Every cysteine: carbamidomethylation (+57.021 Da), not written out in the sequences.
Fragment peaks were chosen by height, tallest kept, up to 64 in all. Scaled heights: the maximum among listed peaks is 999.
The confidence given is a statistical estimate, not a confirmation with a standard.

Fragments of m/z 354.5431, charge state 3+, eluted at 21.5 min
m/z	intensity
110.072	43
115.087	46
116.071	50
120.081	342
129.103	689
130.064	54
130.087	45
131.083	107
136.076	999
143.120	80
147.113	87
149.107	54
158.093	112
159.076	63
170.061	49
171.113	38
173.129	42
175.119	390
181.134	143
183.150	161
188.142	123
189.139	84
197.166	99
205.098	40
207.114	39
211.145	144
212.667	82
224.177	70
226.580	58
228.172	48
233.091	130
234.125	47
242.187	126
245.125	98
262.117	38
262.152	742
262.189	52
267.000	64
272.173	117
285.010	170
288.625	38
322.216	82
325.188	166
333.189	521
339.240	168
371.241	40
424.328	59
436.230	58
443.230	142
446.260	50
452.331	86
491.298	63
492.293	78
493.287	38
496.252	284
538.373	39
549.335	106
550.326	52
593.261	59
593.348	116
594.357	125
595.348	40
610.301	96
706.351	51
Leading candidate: KIPLNYASR
Confidence: near certain
Close rivals: none
Formula: C48H80N14O13; Precursor error: +4.3 ppm; Explained intensity: 54%; Bonds covered: 7 of 8; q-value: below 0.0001
Explained peaks: int AS-CO 131.083 | immonium Y 136.076 | y(1)-NH3 158.093 | int AS 159.076 | y(1) 175.119 | int IP-CO 183.150 | int IP 211.145 | b(2)-H2O 224.177 | b(2) 242.187 | y(2)-NH3 245.125 | y(2) 262.152 | b(3)-NH3 322.216 | int PLN 325.188 | y(3) 333.189 | b(3) 339.240 | a(4) 424.328 | b(4) 452.331 | y(4) 496.252 | b(5)-NH3 549.335 | y(5) 610.301 | y(6)-NH3 706.351

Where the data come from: Sample species: Arabidopsis thaliana. Sample details: strain: Col-0; genotype: wild type; treatment: 15N metabolic labelling. Protease used: trypsin. MS instrument: Orbitrap Exploris 240 | fragmentation: HCD.